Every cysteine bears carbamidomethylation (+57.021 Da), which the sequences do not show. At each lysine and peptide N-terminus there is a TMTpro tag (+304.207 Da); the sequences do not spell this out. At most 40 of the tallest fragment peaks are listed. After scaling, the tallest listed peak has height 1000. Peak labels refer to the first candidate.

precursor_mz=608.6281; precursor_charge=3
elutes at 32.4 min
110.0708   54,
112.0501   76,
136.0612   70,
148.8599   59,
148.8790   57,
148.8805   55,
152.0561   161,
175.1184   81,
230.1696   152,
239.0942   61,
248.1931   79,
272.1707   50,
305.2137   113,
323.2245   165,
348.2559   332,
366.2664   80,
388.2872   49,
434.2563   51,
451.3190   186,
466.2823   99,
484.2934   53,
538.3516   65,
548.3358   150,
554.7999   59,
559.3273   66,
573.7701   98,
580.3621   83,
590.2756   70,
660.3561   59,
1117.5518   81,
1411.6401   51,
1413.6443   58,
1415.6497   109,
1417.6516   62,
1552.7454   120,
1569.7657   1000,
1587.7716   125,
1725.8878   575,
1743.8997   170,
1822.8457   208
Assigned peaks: 451.32: y1+ +K, 580.36: y2+ +E, 554.80: y6++, 434.26: b1+ +E, 573.77: b7-H3PO4++, 305.21: tag ion
Leading candidate: ES[Phospho]DREQDEK
Estimated confidence: high
Chemical formula: C59[13C]14H121N16[15N]4O31P
Calculated mass: 1822.8595 Da
Mass error: +1.6 ppm
Explained intensity: 11%
Cleavages seen: 4 of 8
Protein: Translocation protein SEC63 homolog (Sec63, Q8VHE0)
Position in protein: 596-604
Species: Mus musculus
Precursor neutral mass: 1822.862 Da

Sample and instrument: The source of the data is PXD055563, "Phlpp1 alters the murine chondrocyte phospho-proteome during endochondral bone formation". The sample material stems from Mus musculus. The sample: material: chondrocytes; extract: phosphopeptide enriched (Fe-NTA); fraction: 02. The proteins underwent trypsin digestion. Instrument of acquisition: Orbitrap Fusion Lumos.